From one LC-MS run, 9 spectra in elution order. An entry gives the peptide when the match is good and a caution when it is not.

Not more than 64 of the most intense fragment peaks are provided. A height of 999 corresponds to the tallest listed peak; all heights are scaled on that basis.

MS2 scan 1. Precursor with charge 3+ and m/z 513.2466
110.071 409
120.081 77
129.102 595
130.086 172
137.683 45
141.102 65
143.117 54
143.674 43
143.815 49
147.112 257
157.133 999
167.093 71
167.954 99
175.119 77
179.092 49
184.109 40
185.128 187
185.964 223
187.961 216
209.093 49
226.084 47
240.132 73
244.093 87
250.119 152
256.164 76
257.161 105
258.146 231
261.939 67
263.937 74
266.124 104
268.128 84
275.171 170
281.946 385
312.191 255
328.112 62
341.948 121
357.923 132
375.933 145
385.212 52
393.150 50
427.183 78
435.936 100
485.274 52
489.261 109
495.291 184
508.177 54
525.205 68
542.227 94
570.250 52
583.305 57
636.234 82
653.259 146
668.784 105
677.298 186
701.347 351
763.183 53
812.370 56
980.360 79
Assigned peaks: y1 (147.11); y2 (275.17); y4 (489.26); y6 (701.35); y12++ (677.30); b2 (185.13); y1-H2O (129.10); y1-NH3 (130.09); y2-H2O (257.16); y2-NH3 (258.15); y7-NH3 (812.37); y12-NH3++ (668.78); a2 (157.13); PDD internal (328.11); PDDV internal (427.18); H immonium (110.07)
Peptide: ALNEGSHQPDDVQK 90%
Calculated mass: 1536.7168 Da; Intensity explained: 50%; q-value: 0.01; From protein: Cell division protein ZapE (zapE, P64613); Species: Escherichia coli; Order taken from the database: A1-L2, N3-Q8, P9-D10, D11-V12

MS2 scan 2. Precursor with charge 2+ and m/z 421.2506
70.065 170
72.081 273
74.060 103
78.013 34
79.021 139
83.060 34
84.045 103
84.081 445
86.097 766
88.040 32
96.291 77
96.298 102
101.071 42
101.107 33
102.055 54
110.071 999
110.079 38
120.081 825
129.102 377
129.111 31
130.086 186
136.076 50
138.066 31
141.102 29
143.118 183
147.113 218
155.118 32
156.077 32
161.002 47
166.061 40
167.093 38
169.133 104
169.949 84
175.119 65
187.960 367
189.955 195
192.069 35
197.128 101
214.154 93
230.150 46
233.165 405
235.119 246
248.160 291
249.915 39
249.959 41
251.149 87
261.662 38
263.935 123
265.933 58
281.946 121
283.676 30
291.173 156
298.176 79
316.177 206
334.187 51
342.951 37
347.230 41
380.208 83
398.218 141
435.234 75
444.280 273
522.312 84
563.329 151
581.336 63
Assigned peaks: y1 (147.11); y2 (248.16); y3 (347.23); y4 (444.28); y5 (581.34); y5++ (291.17); b3 (398.22); y1-H2O (129.10); y1-NH3 (130.09); y2-H2O (230.15); y5-H2O (563.33); b3-H2O (380.21); a2 (233.17); PV-CO internal (169.13); PV internal (197.13); HP internal (235.12); IH internal (251.15); PVT internal (298.18); HPV internal (334.19); HPVT internal (435.23); P immonium (70.07); V immonium (72.08); T immonium (74.06); K-NH3 immonium (84.08); L/I immonium (86.10); K immonium (101.11); H immonium (110.07); F immonium (120.08)
Peptide: FIHPVTK 85%; else other 15%
Calculated mass: 840.4858 Da; Intensity explained: 71%; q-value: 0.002; From protein: Protein NrfC (nrfC, P0AAK8); Species: Escherichia coli; Order taken from the database: F1-I2

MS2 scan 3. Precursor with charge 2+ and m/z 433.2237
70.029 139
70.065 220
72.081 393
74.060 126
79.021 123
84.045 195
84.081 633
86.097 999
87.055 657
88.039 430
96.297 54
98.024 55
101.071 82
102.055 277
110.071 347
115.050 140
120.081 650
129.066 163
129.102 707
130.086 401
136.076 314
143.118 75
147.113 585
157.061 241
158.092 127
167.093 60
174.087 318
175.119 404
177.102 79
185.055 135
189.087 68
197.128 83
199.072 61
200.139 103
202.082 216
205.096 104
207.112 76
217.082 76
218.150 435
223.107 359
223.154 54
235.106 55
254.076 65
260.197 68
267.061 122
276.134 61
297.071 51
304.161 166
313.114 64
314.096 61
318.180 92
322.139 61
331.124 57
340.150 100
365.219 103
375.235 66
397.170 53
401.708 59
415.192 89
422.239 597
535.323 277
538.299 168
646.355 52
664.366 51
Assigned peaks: y1 (147.11); y2 (260.20); y4 (535.32); b3 (331.12); y1-H2O (129.10); y1-NH3 (130.09); b3-H2O (313.11); b3-NH3 (314.10); a1 (87.06); a2 (202.08); T immonium (74.06); Q-NH3 immonium (84.05); K-NH3 immonium (84.08); L/I immonium (86.10); D immonium (88.04); Q immonium (101.07); F immonium (120.08)
Peptide: NDTQFIK 30%; else other 70%

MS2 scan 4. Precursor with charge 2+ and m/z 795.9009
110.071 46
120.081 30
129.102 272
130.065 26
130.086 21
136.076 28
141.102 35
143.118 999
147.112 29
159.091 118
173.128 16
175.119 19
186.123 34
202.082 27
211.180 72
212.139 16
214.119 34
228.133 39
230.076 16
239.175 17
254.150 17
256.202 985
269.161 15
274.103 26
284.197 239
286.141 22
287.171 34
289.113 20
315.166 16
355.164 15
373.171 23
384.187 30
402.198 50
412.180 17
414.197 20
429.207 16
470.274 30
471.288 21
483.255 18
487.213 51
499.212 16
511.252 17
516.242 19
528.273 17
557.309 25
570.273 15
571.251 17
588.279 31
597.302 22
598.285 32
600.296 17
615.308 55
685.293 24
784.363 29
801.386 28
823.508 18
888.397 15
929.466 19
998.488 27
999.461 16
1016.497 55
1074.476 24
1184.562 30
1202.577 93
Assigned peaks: none
Peptide: unknown

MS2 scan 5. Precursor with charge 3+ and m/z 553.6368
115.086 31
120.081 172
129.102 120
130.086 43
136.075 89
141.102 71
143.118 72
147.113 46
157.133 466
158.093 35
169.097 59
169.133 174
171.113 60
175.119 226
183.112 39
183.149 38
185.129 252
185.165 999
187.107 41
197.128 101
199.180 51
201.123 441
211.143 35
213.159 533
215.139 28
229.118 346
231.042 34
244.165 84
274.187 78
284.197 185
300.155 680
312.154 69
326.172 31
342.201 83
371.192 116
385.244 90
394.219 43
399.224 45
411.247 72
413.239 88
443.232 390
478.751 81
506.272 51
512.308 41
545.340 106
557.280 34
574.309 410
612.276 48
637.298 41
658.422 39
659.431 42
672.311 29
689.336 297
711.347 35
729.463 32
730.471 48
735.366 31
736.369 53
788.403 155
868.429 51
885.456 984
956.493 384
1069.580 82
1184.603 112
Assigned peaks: none
Peptide: not identified

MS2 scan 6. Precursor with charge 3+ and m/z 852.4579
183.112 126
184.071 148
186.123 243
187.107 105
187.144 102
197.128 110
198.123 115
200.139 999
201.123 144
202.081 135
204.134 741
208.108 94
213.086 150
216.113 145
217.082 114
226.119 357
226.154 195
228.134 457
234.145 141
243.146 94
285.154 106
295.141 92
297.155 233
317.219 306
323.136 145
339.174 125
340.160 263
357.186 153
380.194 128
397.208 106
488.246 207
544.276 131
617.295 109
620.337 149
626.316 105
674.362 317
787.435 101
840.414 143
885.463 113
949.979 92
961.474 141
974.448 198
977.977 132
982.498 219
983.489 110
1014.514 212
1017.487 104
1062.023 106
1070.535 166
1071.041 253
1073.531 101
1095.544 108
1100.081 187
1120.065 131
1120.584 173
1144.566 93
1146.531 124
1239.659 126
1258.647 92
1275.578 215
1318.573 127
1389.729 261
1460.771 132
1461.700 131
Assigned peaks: y2 (204.13); y3 (317.22); y12 (1389.73); y13 (1460.77); y14++ (787.44); y20++ (1100.08); b2 (243.15); b3 (357.19); b9 (982.50); b19++ (1070.54); b20++ (1120.07); y2-H2O (186.12); y2-NH3 (187.11); b2-NH3 (226.12); b3-H2O (339.17); b3-NH3 (340.16); b19-NH3++ (1062.02); PQA internal (297.16); DIAP internal (397.21); PQATID internal (626.32); b19++ isotope (1071.04)
Peptide: KNNPQATIDIAPTFRDDLEVIGK 90%
Calculated mass: 2554.3391 Da; Intensity explained: 38%; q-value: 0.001; From protein: Probable hypoxanthine oxidase XdhD (xdhD, Q8XD64); Species: Escherichia coli; Order taken from the database: K1-N2, P4-D9, P12-E19, G22-K23

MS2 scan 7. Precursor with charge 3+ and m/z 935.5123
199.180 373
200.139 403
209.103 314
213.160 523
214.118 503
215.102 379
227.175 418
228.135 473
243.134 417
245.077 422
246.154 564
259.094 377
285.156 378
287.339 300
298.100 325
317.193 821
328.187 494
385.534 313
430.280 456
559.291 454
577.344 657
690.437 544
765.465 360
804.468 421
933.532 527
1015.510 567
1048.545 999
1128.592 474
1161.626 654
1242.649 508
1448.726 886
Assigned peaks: none
Peptide: no confident match

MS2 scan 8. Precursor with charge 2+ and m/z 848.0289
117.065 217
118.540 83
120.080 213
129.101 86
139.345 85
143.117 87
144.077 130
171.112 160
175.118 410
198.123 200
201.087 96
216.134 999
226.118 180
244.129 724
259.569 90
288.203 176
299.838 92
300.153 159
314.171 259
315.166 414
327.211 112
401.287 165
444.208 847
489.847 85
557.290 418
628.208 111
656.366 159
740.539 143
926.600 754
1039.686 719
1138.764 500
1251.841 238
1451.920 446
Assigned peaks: none
Peptide: not identified

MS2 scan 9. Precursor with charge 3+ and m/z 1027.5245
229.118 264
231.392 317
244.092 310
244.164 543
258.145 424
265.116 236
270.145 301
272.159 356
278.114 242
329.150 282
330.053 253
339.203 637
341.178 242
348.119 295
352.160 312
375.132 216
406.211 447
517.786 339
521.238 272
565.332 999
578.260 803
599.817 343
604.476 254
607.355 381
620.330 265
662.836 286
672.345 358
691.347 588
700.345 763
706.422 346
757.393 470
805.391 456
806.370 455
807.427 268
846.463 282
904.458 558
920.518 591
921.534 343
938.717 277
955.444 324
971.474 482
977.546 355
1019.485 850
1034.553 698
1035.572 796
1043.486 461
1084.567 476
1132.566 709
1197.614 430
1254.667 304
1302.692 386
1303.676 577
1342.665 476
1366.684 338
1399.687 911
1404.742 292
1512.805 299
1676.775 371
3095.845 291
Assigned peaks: none
Peptide: none found

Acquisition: Sample origin: Escherichia coli. Protein digestion was performed with trypsin. Fragmentation was carried out by HCD, with Q Exactive as the instrument.